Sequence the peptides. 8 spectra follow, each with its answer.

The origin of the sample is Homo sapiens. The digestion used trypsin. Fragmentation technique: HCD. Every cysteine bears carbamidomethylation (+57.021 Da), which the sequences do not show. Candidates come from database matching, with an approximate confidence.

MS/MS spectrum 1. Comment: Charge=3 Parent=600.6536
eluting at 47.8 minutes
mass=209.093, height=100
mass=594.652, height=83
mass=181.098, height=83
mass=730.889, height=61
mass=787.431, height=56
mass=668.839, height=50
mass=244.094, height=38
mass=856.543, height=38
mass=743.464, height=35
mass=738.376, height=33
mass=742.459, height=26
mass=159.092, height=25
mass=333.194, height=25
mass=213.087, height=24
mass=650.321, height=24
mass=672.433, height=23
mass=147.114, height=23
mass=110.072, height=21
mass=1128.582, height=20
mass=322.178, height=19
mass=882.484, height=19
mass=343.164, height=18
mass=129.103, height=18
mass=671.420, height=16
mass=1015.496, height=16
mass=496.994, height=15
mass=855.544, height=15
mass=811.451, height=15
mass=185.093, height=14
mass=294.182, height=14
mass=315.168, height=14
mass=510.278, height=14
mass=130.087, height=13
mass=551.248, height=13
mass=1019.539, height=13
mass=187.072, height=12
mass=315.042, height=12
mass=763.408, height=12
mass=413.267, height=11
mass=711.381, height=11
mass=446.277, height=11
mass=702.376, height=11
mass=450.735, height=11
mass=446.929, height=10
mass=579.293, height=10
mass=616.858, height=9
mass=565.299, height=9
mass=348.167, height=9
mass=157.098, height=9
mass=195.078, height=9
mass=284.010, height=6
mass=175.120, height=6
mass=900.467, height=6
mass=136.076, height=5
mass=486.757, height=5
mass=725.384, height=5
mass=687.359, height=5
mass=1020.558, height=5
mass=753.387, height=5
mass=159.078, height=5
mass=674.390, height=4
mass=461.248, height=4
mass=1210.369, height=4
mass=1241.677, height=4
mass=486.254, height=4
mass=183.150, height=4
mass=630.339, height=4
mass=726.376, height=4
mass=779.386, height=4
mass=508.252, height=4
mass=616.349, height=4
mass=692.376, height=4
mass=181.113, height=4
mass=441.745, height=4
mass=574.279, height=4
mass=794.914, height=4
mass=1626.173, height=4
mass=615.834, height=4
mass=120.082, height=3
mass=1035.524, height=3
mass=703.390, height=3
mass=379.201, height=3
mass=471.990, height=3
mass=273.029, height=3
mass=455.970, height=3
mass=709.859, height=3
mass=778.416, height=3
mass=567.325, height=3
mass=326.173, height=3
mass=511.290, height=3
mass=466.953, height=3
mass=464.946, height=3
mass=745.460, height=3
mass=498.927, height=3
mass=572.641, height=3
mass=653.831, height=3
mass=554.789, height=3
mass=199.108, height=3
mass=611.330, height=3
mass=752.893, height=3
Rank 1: [Acetyl]-SPLGGDVLHAHLDIWK
Match probability: 99%
Monoisotopic mass: 1798.9366 Da | Bonds covered: 11 of 15
Labelled peaks: 147.11 y1 +K, 333.19 y2 +W, 446.28 y3 +I, 674.39 y5 +LD, 811.45 y6 +H, 882.48 y7 +A, 441.75 y7^2, 1019.54 y8 +H, 510.28 y8^2, 616.35 y10^2 +VL, 702.38 y12^2 +GD, 730.89 y13^2 +G, 787.43 y14^2 +L, 129.10 y1-H2O, 130.09 y1-NH3, 778.42 y14-H2O^2, 209.09 b2-H2O, 322.18 b3-H2O, 379.20 b4-H2O, 551.25 b6-H2O, 650.32 b7-H2O, 763.41 b8-H2O, 900.47 b9-H2O, 450.74 b9-H2O^2, 486.25 b10-H2O^2, 554.79 b11-H2O^2, 611.33 b12-H2O^2, 668.84 b13-H2O^2, 725.38 b14-H2O^2, 199.11 a2, 594.65 parent-H2O^3, 343.16 int LGGD, 110.07 imm. H, 159.09 imm. W

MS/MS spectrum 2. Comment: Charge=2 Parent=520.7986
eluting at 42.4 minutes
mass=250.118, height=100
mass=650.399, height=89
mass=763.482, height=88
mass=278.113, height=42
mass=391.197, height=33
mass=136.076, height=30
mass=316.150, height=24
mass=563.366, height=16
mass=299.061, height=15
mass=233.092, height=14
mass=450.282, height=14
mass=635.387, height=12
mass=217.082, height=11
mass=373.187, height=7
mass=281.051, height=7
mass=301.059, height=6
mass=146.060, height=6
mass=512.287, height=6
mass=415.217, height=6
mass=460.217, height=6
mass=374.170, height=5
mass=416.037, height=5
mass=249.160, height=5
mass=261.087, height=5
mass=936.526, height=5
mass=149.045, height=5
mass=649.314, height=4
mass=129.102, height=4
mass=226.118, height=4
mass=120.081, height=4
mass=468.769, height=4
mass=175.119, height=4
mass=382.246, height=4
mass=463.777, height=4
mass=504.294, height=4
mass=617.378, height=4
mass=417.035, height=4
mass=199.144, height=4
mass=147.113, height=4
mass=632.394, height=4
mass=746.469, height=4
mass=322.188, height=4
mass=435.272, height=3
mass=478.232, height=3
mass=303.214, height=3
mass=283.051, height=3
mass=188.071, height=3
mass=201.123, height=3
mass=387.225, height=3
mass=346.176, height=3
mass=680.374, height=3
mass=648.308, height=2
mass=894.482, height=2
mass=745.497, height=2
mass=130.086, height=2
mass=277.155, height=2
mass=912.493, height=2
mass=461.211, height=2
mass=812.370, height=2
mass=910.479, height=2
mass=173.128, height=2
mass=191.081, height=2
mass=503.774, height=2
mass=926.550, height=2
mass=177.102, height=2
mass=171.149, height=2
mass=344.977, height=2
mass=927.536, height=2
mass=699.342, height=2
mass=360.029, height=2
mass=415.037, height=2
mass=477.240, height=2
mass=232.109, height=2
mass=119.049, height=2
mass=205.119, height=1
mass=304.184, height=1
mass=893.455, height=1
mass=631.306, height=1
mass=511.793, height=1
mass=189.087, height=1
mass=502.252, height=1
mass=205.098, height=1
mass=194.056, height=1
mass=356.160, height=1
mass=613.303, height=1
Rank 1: NYLSIFRK
Match probability: 99%
Monoisotopic mass: 1039.5815 Da | Bonds covered: 7 of 7
Labelled peaks: 147.11 y1 +K, 303.21 y2 +R, 450.28 y3 +F, 563.37 y4 +I, 650.40 y5 +S, 763.48 y6 +L, 382.25 y6^2, 926.55 y7 +Y, 463.78 y7^2, 278.11 b2 +NY, 391.20 b3 +L, 478.23 b4 +S, 894.48 b7 +IFR, 129.10 y1-H2O, 130.09 y1-NH3, 261.09 b2-NH3, 373.19 b3-H2O, 374.17 b3-NH3, 460.22 b4-H2O, 250.12 a2, 511.79 parent-H2O^2, 512.29 parent-NH3^2, 173.13 int LS-CO, 201.12 int LS, 249.16 int YL-CO, 277.16 int YL, 504.29 int SIFR, 120.08 imm. F, 136.08 imm. Y

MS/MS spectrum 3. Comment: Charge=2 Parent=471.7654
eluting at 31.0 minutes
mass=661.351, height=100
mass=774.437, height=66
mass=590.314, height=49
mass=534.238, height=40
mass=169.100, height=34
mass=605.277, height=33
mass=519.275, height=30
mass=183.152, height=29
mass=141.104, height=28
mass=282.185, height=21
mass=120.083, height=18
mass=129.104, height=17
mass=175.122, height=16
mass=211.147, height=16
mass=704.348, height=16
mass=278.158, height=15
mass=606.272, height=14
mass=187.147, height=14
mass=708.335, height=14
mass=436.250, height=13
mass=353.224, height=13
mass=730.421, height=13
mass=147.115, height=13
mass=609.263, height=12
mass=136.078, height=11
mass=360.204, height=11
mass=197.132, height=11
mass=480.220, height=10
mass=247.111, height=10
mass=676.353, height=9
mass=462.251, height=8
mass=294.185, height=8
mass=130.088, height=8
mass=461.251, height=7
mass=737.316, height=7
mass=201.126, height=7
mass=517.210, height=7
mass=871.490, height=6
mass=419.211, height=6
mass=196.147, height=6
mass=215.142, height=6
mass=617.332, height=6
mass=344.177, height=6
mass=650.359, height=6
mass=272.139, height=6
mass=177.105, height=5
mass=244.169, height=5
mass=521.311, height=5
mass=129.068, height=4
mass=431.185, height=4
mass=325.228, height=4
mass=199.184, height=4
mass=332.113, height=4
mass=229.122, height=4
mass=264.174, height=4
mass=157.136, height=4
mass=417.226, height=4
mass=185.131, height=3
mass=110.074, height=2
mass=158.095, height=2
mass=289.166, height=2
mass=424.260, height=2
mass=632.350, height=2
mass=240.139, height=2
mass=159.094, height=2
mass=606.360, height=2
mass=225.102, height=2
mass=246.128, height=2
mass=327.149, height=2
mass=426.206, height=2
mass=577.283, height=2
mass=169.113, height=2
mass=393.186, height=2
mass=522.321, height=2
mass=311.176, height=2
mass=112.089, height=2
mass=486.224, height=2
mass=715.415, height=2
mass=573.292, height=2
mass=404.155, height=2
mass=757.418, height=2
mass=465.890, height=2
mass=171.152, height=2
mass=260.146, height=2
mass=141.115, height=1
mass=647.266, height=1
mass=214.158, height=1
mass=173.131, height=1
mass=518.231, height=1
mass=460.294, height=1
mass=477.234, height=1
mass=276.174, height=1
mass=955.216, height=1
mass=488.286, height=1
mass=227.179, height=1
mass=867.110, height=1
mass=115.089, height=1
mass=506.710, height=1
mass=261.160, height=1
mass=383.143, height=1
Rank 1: APLAAGTWR
Match probability: 99%
Monoisotopic mass: 941.5083 Da | Bonds covered: 7 of 8
Labelled peaks: 175.12 y1 +R, 462.25 y3 +TW, 519.28 y4 +G, 590.31 y5 +A, 661.35 y6 +A, 774.44 y7 +L, 871.49 y8 +P, 436.25 y8^2, 169.10 b2 +AP, 282.19 b3 +L, 353.22 b4 +A, 424.26 b5 +A, 158.10 y1-NH3, 344.18 y2-NH3, 573.29 y5-NH3, 264.17 b3-H2O, 141.10 a2, 325.23 a4, 129.07 int AG, 157.14 int LA-CO, 183.15 int PL-CO, 185.13 int LA, 211.15 int PL, 112.09 imm. R-NH3, 159.09 imm. W

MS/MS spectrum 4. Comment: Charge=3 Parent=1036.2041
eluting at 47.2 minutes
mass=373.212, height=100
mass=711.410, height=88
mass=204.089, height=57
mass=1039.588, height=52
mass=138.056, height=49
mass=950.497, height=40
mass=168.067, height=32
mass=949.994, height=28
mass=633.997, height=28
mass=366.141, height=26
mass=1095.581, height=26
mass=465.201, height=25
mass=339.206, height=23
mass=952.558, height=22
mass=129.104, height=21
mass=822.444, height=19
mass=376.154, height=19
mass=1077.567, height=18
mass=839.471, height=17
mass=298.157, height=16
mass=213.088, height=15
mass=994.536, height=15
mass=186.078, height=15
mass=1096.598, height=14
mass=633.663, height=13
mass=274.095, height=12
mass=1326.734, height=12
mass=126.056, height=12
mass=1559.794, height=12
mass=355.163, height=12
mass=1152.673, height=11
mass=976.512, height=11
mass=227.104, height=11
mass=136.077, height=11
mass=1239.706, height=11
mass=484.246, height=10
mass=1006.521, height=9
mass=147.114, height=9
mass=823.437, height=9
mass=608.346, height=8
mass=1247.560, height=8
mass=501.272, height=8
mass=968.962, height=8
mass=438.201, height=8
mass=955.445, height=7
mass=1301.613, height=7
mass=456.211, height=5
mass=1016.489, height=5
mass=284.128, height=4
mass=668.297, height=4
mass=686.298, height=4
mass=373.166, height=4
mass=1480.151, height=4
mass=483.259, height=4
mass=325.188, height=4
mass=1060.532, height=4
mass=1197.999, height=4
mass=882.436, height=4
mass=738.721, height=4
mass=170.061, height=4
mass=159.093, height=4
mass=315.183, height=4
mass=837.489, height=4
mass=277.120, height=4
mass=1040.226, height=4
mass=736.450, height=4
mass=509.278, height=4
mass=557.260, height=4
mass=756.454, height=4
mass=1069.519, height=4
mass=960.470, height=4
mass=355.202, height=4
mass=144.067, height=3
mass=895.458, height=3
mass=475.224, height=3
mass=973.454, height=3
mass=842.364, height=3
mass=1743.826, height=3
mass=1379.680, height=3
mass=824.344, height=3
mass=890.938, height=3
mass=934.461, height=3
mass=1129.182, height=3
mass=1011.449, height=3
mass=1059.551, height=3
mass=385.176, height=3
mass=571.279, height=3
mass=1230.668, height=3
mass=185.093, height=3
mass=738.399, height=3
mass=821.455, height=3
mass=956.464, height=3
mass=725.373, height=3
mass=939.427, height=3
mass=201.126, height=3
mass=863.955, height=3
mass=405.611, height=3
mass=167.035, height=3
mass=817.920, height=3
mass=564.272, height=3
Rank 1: EEKPSPNIVTPGEATTESSISLQPLQPEK
Match probability: 99%
Monoisotopic mass: 3105.5718 Da | Bonds covered: 16 of 28
Labelled peaks: 147.11 y1 +K, 373.21 y3 +PE, 501.27 y4 +Q, 711.41 y6 +PL, 839.47 y7 +Q, 952.56 y8 +L, 1039.59 y9 +S, 1152.67 y10 +I, 1239.71 y11 +S, 1326.73 y12 +S, 1006.52 y19^2, 484.25 b4, 571.28 b5 +S, 895.46 b8 +PNI, 994.54 b9 +V, 1095.58 b10 +T, 725.37 b14^2, 890.94 b17^2 +TTE, 934.46 b18^2 +S, 129.10 y1-H2O, 355.20 y3-H2O, 483.26 y4-H2O, 821.46 y7-H2O, 822.44 y7-NH3, 185.09 b3-H2O^2, 976.51 b9-H2O, 1077.57 b10-H2O, 882.44 b17-NH3^2, 968.96 b19-H2O^2, 1069.52 b21-NH3^2, 201.13 int VT, 227.10 int PE, 284.13 int PGE, 325.19 int PNI, 339.21 int LQP, 355.16 int QPE, 385.18 int TPGE, 456.21 int PGEAT, 509.28 int PSPNI, 557.26 int PGEATT, 608.35 int PSPNIV

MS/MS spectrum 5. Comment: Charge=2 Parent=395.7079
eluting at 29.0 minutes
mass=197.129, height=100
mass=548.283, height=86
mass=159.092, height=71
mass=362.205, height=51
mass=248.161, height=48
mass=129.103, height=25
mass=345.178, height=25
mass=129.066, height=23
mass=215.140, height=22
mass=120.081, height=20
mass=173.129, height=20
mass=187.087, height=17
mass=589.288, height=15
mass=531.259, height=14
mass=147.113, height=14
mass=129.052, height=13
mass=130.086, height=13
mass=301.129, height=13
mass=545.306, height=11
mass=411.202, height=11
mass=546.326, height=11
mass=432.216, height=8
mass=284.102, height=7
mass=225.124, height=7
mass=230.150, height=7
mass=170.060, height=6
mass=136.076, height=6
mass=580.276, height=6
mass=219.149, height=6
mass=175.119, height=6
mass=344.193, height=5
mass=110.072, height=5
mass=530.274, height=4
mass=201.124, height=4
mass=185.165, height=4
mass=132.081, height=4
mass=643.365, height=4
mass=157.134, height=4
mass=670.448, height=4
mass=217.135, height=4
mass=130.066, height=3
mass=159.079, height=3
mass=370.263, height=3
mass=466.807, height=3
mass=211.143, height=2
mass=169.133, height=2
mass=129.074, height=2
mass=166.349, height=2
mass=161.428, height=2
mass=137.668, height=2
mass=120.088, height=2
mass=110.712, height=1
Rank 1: EIWNTK
Match probability: 98%
Monoisotopic mass: 789.4021 Da | Bonds covered: 4 of 5
Labelled peaks: 147.11 y1 +K, 248.16 y2 +T, 362.21 y3 +N, 548.28 y4 +W, 129.10 y1-H2O, 130.09 y1-NH3, 230.15 y2-H2O, 344.19 y3-H2O, 345.18 y3-NH3, 530.27 y4-H2O, 531.26 y4-NH3, 643.37 y5-H2O, 225.12 b2-H2O, 411.20 b3-H2O, 215.14 a2, 301.13 int WN, 159.09 imm. W

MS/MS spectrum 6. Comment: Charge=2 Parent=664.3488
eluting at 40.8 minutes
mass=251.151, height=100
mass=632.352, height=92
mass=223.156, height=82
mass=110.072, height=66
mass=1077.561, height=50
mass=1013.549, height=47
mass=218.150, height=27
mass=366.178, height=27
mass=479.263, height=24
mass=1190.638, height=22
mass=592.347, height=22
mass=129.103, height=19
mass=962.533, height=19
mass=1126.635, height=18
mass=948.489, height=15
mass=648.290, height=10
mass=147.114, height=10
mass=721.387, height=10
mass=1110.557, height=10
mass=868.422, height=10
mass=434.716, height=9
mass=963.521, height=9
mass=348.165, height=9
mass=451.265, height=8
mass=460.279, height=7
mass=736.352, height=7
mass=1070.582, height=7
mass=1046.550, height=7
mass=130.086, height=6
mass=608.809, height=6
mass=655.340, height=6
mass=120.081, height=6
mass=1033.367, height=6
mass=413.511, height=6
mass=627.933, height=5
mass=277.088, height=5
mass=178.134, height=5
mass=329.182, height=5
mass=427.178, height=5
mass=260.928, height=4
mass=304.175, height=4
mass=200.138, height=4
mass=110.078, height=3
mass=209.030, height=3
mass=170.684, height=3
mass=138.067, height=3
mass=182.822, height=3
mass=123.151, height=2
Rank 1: HLDLIEM[Oxidation]LEAK
Match probability: 99%
Monoisotopic mass: 1326.6853 Da | Bonds covered: 9 of 10
Labelled peaks: 147.11 y1 +K, 218.15 y2 +A, 460.28 y4 +LE, 736.35 y6 +EM[Oxidation], 962.53 y8 +LI, 1077.56 y9 +D, 1190.64 y10 +L, 251.15 b2 +HL, 366.18 b3 +D, 479.26 b4 +L, 592.35 b5 +I, 721.39 b6 +E, 868.42 b7 +M[Oxidation], 434.72 b7^2, 1110.56 b9 +LE, 129.10 y1-H2O, 130.09 y1-NH3, 200.14 y2-H2O, 329.18 y3-H2O, 1013.55 y9-CH4SO, 1126.64 y10-CH4SO, 348.17 b3-H2O, 1046.55 b9-CH4SO, 223.16 a2, 451.27 a4, 632.35 parent-CH4SO^2, 655.34 parent-H2O^2, 277.09 int EM[Oxidation], 110.07 imm. H

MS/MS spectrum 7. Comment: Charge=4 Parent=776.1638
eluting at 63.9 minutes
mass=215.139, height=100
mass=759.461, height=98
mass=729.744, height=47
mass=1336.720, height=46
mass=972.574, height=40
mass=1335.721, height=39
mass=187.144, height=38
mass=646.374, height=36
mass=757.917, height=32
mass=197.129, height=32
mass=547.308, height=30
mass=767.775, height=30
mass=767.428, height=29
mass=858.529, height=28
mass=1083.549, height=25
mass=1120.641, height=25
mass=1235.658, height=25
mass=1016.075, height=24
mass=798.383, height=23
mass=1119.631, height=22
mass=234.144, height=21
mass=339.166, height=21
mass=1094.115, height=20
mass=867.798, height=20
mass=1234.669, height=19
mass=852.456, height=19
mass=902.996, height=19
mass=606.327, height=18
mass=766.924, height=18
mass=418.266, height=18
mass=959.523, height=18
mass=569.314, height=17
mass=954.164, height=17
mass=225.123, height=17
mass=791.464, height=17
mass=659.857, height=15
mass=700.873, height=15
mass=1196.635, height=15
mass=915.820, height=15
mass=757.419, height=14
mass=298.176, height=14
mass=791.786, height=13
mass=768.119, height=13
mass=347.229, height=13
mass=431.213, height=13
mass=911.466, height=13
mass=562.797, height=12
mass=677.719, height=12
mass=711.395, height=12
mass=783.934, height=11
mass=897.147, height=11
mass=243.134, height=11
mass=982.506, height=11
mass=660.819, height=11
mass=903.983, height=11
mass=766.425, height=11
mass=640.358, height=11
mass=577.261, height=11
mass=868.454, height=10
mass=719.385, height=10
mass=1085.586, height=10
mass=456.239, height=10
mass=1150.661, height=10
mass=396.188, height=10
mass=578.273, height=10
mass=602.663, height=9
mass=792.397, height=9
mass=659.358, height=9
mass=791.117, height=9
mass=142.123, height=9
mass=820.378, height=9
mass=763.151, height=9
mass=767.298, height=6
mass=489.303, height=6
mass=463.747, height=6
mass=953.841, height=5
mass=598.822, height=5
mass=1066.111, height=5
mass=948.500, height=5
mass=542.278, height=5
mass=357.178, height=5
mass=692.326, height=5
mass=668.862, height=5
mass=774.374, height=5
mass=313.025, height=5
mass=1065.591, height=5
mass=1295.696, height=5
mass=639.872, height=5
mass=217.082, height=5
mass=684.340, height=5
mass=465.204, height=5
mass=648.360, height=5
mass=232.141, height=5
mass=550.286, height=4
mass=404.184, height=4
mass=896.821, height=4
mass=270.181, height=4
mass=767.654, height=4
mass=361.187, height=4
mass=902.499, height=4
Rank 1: ELNGSDDALGVLITHGTLVITALNN[Deamidated]HTVGR
Match probability: 95%
Monoisotopic mass: 3100.6153 Da | Bonds covered: 22 of 29
Labelled peaks: 232.14 y2 +GR, 569.31 y5 +HTV, 684.34 y6 +N[Deamidated], 798.38 y7 +N, 911.47 y8 +L, 456.24 y8^2, 982.51 y9 +A, 1083.55 y10 +T, 542.28 y10^2, 1196.64 y11 +I, 598.82 y11^2, 1295.70 y12 +V, 648.36 y12^2, 783.93 y15^2 +GTL, 852.46 y16^2 +H, 903.00 y17^2 +T, 959.52 y18^2 +I, 1016.08 y19^2 +L, 677.72 y19^3, 1065.59 y20^2 +V, 1094.12 y21^2 +G, 729.74 y21^3, 1150.66 y22^2 +L, 767.43 y22^3, 791.12 y23^3 +A, 867.80 y25^3 +DD, 896.82 y26^3 +S, 915.82 y27^3 +G, 953.84 y28^3 +N, 243.13 b2 +EL, 357.18 b3 +N, 903.98 b18^2, 1085.59 y21-NH3^2, 1234.67 y24-H2O^2, 1335.72 y26-H2O^2, 225.12 b2-H2O, 339.17 b3-H2O, 396.19 b4-H2O, 215.14 a2, 270.18 int LGV

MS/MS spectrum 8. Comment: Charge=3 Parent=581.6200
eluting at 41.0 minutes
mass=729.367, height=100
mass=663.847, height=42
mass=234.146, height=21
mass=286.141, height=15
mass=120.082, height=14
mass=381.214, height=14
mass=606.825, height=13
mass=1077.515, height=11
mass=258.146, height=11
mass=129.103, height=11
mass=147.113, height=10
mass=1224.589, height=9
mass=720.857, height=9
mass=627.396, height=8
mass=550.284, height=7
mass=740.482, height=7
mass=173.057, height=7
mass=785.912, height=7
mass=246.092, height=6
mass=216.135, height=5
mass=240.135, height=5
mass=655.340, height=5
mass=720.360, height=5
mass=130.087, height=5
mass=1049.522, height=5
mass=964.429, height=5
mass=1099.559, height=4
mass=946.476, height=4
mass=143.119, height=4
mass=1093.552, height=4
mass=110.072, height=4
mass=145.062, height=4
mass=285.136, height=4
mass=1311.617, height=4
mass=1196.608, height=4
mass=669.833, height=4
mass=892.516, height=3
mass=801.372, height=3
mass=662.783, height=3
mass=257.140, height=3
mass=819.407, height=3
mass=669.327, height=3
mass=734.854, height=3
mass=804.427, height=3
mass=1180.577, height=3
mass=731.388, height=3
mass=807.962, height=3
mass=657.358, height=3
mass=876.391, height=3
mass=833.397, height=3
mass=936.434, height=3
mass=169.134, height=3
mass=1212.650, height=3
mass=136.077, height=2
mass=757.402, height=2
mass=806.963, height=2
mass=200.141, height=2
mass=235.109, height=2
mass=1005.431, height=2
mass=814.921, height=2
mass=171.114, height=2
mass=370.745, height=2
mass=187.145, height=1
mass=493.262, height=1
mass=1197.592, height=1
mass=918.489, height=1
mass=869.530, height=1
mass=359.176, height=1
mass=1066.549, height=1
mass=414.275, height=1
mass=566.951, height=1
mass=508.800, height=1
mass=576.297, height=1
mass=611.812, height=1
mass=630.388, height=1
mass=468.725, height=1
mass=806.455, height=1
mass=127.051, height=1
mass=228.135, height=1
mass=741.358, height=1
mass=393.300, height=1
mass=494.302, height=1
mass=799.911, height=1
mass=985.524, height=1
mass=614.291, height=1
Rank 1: DGIMNLNGRDYIFSK
Match probability: 90%
Monoisotopic mass: 1741.8458 Da | Bonds covered: 11 of 14
Labelled peaks: 147.11 y1 +K, 234.15 y2 +S, 381.21 y3 +F, 494.30 y4 +I, 657.36 y5 +Y, 985.52 y8 +GRD, 493.26 y8^2, 1099.56 y9 +N, 550.28 y9^2, 1212.65 y10 +L, 606.83 y10^2, 663.85 y11^2 +N, 729.37 y12^2 +M, 785.91 y13^2 +I, 173.06 b2 +DG, 286.14 b3 +I, 129.10 y1-H2O, 130.09 y1-NH3, 216.14 y2-H2O, 655.34 y11-NH3^2, 720.36 y12-H2O^2, 720.86 y12-NH3^2, 145.06 a2, 258.15 a3, 143.12 int GI-CO, 171.11 int GI, 200.14 int NL-CO, 228.14 int NL, 235.11 int FS, 246.09 int MN, 359.18 int IMN, 120.08 imm. F, 136.08 imm. Y